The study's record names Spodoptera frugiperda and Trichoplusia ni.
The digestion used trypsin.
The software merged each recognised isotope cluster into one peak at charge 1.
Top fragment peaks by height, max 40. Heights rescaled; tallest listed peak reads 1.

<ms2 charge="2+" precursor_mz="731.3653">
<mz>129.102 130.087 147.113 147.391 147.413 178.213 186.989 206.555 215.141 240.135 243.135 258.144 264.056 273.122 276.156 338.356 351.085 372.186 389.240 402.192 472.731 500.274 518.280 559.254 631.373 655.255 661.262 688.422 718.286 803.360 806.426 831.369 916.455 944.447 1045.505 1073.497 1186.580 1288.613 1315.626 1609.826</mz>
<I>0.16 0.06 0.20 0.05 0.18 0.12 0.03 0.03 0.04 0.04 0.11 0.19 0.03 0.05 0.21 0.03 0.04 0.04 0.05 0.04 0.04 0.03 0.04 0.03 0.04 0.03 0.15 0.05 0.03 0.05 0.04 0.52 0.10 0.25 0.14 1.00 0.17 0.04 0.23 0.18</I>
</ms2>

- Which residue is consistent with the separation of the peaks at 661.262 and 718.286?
  The match is glycine (G): gap 57.024, residue mass 57.021.

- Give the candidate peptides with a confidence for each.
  {"MREEN[Deamidated]GIIEIEK": 0.95}

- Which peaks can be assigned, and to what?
  147.113: y1 +K | 276.156: y2 +E | 389.240: y3 +I | 518.280: y4 +E | 631.373: y5 +I | 661.262: b5 | 718.286: b6 +G | 831.369: b7 +I | 944.447: b8 +I | 472.731: b8^2 | 1073.497: b9 +E | 1186.580: b10 +I | 1315.626: b11 +E | 129.102: y1-H2O | 130.087: y1-NH3 | 258.144: y2-H2O | 500.274: y4-H2O | 916.455: a8 | 1045.505: a9 | 215.141: int IE-CO | 243.135: int IE

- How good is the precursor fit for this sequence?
  We calculate m/z 731.3663, so the error is -1.4 ppm.

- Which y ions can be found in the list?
  y1, y2, y3, y4 and y5.